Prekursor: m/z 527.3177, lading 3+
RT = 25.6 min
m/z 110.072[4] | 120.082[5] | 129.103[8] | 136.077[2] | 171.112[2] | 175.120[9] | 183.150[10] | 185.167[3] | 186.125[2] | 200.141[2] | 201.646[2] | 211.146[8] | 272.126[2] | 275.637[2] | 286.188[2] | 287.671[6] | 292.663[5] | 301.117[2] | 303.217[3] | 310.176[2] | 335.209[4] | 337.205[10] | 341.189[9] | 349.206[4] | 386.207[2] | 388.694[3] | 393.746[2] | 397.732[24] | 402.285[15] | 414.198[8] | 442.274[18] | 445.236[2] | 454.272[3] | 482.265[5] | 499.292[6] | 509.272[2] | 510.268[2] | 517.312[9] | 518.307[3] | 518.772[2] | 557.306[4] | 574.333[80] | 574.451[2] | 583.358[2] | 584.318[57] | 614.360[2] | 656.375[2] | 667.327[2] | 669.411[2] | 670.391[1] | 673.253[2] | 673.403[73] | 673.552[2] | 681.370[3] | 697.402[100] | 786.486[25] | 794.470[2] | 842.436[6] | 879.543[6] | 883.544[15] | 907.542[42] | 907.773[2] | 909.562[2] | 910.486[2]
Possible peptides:
1) NVRVDIPLVGDVKR - very strong
Chemical formula: C69H122N22O20
Monoisotopic mass: 1578.9206 Da
Precursor error: +6.8 ppm
Bonds covered: 9 of 13
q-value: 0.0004
Fragment assignments: 175.12 (y1), 303.22 (y2), 402.29 (y3), 201.65 (y3++), 517.31 (y4), 574.33 (y5), 287.67 (y5++), 673.40 (y6), 337.21 (y6++), 786.49 (y7), 393.75 (y7++), 883.54 (y8), 442.27 (y8++), 584.32 (b5), 292.66 (b5++), 697.40 (b6), 349.21 (b6++), 397.73 (b7++), 907.54 (b8), 454.27 (b8++), 286.19 (y2-NH3), 557.31 (y5-NH3), 656.38 (y6-NH3), 186.13 (a2), 669.41 (a6), 879.54 (a8), 183.15 (int. IP-CO), 211.15 (int. IP), 272.13 (int. VGD), 482.27 (int. PLVGD)

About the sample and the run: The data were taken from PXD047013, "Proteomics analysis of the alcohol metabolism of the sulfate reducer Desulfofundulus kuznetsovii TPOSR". The sample was prepared from Desulfofundulus sp. TPOSR. Sample conditions: strain: TPOSR (DSM 110707); genome: GCF_011393055.1; material: cells; treatment: methanol (20 mM) as electron donor; time: mid-exponential phase. The proteins were cleaved with trypsin. Recorded with HCD fragmentation (instrument: Orbitrap Exploris 480).